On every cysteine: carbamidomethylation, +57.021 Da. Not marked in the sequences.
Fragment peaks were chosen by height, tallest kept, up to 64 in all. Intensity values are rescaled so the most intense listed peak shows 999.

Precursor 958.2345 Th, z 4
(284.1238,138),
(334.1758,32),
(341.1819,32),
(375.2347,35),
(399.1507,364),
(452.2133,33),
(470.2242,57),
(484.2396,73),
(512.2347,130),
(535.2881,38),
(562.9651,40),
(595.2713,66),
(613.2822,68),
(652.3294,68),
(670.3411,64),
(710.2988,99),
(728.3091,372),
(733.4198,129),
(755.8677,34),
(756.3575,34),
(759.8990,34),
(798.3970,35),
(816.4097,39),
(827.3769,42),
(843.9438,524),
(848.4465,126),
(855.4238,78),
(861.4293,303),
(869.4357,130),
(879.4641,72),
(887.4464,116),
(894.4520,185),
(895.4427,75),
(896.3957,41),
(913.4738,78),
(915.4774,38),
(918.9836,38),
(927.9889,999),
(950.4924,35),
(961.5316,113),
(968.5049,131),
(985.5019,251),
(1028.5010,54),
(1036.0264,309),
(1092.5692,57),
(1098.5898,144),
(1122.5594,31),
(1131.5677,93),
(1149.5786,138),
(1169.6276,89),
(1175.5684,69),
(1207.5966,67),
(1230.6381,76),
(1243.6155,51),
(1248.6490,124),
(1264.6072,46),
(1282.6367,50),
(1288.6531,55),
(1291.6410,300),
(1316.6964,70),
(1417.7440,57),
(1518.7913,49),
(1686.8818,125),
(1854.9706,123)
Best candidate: EGSITSIQAVYVPADDLTDPAPATTFAHLDGTTVLSR - 0.99
Precursor mass error: +0.8 ppm
Intensity explained: 80%
Cleavages seen: 20 of 36
Protein: ATP synthase subunit beta (atpD, P26527)
Organism: Synechocystis sp.
Measured neutral mass: 3828.909 Da
Ions assigned: PAD internal 284.1238 | AVY internal 334.1758 | APAT internal 341.1819 | y3 375.2347 | PADD internal 399.1507 | b5-H2O 470.2242 | PADDL internal 512.2347 | y16+++ 562.9651 | PADDLT internal 613.2822 | b7-H2O 670.3411 | y7 733.4198 | y14++ 759.8990 | b8-H2O 798.3970 | b8 816.4097 | y16++ 843.9438 | y8 848.4465 | y25+++ 861.4293 | b9-H2O 869.4357 | y17++ 879.4641 | b9 887.4464 | y26+++ 894.4520 | y18-H2O++ 918.9836 | y18++ 927.9889 | y9 961.5316 | b10-H2O 968.5049 | y19++ 985.5019 | y20++ 1036.0264 | y21++ 1092.5692 | y10 1098.5898 | b11-H2O 1131.5677 | b11 1149.5786 | y11 1169.6276 | y23++ 1207.5966 | b12-H2O 1230.6381 | b12 1248.6490 | y25-H2O++ 1282.6367 | y25++ 1291.6410 | y12 1316.6964 | y13 1417.7440 | y14 1518.7913 | y16 1686.8818 | y18 1854.9706
Another precursor seems to contribute: SVTLDILFDPNQGEAGLK/2 at m/z 959.00, with y9 913.4738 | y10 1028.5010 | y11 1175.5684 | y12 1288.6531

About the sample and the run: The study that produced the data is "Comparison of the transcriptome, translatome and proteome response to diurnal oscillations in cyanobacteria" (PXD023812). Derived from Synechocystis sp. PCC 6803 substr. GT-I. The sample: strain: PCC 6803 substrain GT-I; material: cells; medium: BG-11; setting: turbidostat photobioreactor, artificial day-night light regime, 7% CO2. The proteins were cleaved with trypsin. The peptide ions were fragmented by HCD; the mass spectrometer was Q Exactive HF.